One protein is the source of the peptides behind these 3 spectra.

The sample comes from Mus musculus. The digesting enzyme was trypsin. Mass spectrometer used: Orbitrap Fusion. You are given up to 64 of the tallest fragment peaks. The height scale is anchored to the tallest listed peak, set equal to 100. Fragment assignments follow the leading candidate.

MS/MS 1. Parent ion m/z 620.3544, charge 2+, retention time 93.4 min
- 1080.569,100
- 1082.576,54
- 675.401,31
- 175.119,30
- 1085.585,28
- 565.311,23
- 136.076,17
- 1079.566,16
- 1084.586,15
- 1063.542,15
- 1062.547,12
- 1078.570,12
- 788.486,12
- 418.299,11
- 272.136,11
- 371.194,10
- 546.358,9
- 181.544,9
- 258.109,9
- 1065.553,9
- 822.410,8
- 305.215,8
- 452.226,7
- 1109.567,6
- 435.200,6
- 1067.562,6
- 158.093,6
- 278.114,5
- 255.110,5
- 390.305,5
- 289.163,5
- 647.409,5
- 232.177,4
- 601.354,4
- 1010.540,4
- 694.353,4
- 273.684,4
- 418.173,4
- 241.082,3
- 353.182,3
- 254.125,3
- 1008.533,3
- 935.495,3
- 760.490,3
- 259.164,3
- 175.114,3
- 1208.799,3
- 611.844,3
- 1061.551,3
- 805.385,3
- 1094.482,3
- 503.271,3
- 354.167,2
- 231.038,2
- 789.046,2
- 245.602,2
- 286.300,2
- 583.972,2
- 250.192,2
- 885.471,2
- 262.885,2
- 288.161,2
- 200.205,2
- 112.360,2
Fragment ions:
136.08  Y immonium
158.09  y1-NH3
175.12  y1
272.14  y2-NH3
289.16  y2
305.22  tag ion
353.18  int. QEI-H2O
371.19  int. QEI
390.31  a1
418.30  b1
435.20  y3-NH3
452.23  y3
546.36  b2
565.31  y4
611.84  parent-NH3^2+
647.41  a3
675.40  b3
694.35  y5
760.49  a4
788.49  b4
805.39  y6-NH3
822.41  y6
What it could be:
- (tmtpro)-LQEIYNR (prob. 99%)

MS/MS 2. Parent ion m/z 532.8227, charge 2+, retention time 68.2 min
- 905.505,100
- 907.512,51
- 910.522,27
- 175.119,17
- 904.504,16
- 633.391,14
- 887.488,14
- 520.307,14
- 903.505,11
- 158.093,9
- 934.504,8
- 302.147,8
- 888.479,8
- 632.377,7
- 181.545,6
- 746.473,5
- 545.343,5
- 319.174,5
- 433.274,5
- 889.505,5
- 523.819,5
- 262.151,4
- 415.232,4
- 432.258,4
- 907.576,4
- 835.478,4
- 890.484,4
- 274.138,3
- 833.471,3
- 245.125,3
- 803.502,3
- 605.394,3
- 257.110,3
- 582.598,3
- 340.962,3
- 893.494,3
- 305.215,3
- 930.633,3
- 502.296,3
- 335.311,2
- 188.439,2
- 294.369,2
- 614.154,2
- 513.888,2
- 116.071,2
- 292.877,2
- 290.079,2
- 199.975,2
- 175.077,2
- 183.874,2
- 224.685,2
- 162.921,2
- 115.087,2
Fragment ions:
158.09  y1-NH3
175.12  y1
245.13  y2-NH3
262.15  y2
302.15  y3-NH3
305.22  tag ion
319.17  y3
415.23  y4-NH3
432.26  y4
433.27  b1
502.30  b2-H2O
520.31  b2
523.82  parent-H2O^2+
545.34  y5
605.39  a3
632.38  y6
633.39  b3
746.47  b4
803.50  b5
What it could be:
- (tmtpro)-QSLLGSR (prob. 99%)

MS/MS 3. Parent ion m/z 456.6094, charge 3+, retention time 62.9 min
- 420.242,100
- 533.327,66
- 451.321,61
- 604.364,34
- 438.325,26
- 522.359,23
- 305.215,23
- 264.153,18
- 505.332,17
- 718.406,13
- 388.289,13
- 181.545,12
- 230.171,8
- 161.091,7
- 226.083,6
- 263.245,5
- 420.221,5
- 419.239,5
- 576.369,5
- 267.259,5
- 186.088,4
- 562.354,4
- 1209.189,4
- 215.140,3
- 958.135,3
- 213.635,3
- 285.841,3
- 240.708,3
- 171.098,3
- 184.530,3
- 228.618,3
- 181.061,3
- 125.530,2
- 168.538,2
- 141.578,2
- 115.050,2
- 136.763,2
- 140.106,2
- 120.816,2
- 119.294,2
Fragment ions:
186.09  int. AN
305.22  tag ion
420.24  b1
451.32  y1
505.33  a2
522.36  y2
533.33  b2
576.37  a3
604.36  b3
718.41  b4
What it could be:
- (tmtpro)-DIANQAK(tmtpro) (prob. 99%)

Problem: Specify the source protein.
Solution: Rho guanine nucleotide exchange factor 2 (Arhgef2, Q60875).

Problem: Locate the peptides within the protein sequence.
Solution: QSLLGSR (132-138), LQEIYNR (443-449), DIANQAK (531-537).

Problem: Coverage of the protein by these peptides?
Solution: Coverage 2% (21/985 residues).